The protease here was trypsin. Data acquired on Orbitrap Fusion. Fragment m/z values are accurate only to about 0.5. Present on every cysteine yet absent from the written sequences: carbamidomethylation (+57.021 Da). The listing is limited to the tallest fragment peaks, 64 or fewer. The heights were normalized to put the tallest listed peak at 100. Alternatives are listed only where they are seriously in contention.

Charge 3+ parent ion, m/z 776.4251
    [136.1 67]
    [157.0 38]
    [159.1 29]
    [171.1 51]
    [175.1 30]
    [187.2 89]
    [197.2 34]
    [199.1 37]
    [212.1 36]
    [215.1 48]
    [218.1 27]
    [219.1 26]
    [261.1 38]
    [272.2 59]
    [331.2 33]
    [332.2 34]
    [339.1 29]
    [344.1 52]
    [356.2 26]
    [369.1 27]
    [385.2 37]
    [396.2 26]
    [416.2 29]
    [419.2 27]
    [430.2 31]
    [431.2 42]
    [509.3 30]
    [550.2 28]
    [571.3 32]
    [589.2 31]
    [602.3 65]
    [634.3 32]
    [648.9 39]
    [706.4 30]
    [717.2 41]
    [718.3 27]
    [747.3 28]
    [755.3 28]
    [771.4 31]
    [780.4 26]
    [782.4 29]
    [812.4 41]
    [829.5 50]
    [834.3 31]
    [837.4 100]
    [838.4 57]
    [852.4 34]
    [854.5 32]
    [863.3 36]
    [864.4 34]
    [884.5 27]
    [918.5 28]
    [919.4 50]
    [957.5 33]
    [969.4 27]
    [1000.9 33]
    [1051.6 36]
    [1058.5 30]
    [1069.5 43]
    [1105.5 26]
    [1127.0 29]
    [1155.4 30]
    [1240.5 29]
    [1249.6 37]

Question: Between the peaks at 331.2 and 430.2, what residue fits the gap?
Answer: The gap comes to 99.0. The residue that fits is valine (V), residue mass 99.1.

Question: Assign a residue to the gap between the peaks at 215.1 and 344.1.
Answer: The difference is 129.0, which corresponds to glutamate (E), residue mass 129.0.

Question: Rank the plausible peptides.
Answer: {"TIELNPNLALYQQNLGDVLAK": "secure, 99%"}

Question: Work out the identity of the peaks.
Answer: 136.1 is Imm-Y, 187.2 is a2, 215.1 is b2, 218.1 is y2, 331.2 is y3, 344.1 is b3, 430.2 is y4, 571.3 is b5, 602.3 is y6, 717.2 is y13^2, 782.4 is b7, 829.5 is y8, 863.3 is b15^2, 957.5 is y9

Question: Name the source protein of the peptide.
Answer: Glycosyl transferase, family 2 (Tery_1492, Q115P5), residues 38 to 58.

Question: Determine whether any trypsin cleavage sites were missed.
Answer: No missed cleavages.